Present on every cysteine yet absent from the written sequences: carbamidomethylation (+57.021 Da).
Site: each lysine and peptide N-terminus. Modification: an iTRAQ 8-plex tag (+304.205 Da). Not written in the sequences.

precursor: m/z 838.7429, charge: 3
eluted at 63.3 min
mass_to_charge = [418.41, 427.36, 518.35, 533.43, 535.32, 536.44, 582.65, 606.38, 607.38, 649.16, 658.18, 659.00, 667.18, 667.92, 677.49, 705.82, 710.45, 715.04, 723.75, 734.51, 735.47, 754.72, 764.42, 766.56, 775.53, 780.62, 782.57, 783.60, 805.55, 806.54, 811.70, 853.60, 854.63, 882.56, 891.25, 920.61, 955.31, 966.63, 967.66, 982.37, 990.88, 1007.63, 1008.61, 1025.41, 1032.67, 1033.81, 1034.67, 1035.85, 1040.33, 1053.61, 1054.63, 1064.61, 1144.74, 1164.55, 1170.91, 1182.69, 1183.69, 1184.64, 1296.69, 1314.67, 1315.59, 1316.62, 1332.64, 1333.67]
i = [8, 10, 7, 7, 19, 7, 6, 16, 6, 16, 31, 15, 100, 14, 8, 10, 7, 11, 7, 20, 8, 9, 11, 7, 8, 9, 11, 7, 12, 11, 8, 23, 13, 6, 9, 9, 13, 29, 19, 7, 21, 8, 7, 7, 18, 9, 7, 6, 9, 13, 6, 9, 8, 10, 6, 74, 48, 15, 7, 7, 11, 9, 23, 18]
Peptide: IGCFALSEPGNGSDAGAASTTAR - 0.99
PTMs: only the fixed ones | Molecular formula: C97[13C]7H168N31[15N]O38S | Bond coverage: 15 of 22 | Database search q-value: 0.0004 | Protein match: Short-chain specific acyl-CoA dehydrogenase, mitochondrial (Acads, P15651) | Neutral mass: 2513.207 Da
Interpreted peaks: 535.32 [y5+], 606.38 [y6+], 677.49 [y7+], 734.51 [y8+], 805.55 [y9+], 920.61 [y10+], 1007.63 [y11+], 1064.61 [y12+], 1332.64 [y15+], 667.18 [y15++], 418.41 [b1+], 782.57 [b4+], 853.60 [b5+], 966.63 [b6+], 1053.61 [b7+], 1182.69 [b8+], 754.72 [b12++], 891.25 [b15++], 955.31 [b17++], 990.88 [b18++], 1170.91 [b22++], 518.35 [y5-NH3+], 1314.67 [y15-H2O+], 764.42 [b4-H2O+], 536.44 [y5+ isotope], 735.47 [y8+ isotope], 854.63 [b5+ isotope], 967.66 [b6+ isotope], 1054.63 [b7+ isotope], 1183.69 [b8+ isotope], 1333.67 [y15+ isotope]

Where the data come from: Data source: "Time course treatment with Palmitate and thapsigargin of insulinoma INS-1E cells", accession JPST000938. The biological material was derived from Rattus rattus. Sample details: material: INS-1E insulinoma cells; strain: INS-1E. The proteins had been digested by trypsin. Instrument: LTQ Orbitrap Velos; fragmentation: CID. Fragments were measured at unit resolution, so match them within 0.5 m/z.